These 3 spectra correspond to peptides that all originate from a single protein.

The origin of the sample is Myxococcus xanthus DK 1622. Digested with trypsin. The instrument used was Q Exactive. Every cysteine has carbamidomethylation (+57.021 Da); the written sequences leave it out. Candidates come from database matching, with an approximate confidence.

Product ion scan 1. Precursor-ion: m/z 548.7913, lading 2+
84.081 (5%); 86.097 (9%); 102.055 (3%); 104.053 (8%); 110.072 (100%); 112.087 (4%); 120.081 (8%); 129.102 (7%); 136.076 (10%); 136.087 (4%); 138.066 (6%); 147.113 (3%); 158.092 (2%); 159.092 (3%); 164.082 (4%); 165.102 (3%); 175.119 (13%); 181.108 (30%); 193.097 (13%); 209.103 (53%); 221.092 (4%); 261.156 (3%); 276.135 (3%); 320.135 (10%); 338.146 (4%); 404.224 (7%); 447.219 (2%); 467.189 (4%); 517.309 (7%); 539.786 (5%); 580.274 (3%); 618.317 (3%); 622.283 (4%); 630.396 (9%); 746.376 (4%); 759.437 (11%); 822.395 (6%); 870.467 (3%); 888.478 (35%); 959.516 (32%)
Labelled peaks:
- 86.097: L/I immonium
- 102.055: E immonium
- 110.072: H immonium
- 112.087: R-NH3 immonium
- 158.092: y1-NH3
- 175.119: y1
- 181.108: a2
- 209.103: b2
- 320.135: b3-H2O
- 338.146: b3
- 404.224: y4
- 467.189: b4
- 517.309: y5
- 539.786: precursor-H2O++
- 580.274: b5
- 630.396: y6
- 759.437: y7
- 870.467: y8-H2O
- 888.478: y8
- 959.516: y9
Ranking:
- HAEELITAGR: 99%

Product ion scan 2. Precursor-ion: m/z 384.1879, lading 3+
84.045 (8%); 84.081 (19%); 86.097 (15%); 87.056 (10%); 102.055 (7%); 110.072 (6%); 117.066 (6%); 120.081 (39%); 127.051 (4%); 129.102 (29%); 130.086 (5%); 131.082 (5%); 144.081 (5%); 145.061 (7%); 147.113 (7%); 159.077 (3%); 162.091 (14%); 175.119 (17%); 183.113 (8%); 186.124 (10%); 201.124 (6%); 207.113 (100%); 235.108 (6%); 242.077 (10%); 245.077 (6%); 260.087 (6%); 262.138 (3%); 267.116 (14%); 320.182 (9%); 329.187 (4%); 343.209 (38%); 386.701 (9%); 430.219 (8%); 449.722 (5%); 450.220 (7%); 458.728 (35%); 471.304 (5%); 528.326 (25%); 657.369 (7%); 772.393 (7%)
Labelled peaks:
- 84.045: E-H2O immonium
- 84.081: K-NH3 immonium
- 102.055: E immonium
- 117.066: int(GS-CO)
- 120.081: F immonium
- 127.051: int(GS-H2O)
- 145.061: int(GS)
- 175.119: y1
- 186.124: int(GK)
- 207.113: a2
- 235.108: b2
- 242.077: int(GSD-H2O)
- 245.077: int(DE)
- 260.087: int(GSD)
- 320.182: y6-H2O++
- 329.187: y6++
- 343.209: y3
- 386.701: y7++
- 430.219: y8++
- 449.722: y9-H2O++
- 458.728: y9++
- 471.304: y4
- 528.326: y5
- 657.369: y6
- 772.393: y7
Ranking:
- SFGSDEGKPAR: 99%

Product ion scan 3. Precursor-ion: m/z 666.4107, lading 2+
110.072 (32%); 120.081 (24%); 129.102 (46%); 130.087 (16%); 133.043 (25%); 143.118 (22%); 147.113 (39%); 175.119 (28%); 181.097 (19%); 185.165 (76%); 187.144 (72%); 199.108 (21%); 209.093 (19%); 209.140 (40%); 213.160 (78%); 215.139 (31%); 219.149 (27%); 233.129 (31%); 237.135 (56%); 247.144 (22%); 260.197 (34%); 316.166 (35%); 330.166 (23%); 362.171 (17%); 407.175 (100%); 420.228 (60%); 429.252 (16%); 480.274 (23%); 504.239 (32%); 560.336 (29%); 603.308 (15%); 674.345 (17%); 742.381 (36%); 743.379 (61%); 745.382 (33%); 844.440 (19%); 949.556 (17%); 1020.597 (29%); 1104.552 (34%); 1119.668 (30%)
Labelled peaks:
- 110.072: H immonium
- 129.102: y1-H2O
- 130.087: y1-NH3
- 147.113: y1
- 185.165: a2
- 213.160: b2
- 260.197: y2
- 480.274: b9++
- 560.336: y10++
- 949.556: y8
- 1020.597: y9
- 1119.668: y10
Ranking:
- IVVAEGRPHLIK: 99%

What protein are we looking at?
Pseudouridine synthase (rluB, Q1D5Q2).

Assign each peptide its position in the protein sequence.
HAEELITAGR (20-29), IVVAEGRPHLIK (182-193), SFGSDEGKPAR (384-394).

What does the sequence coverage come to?
33 of its 745 residues (4%).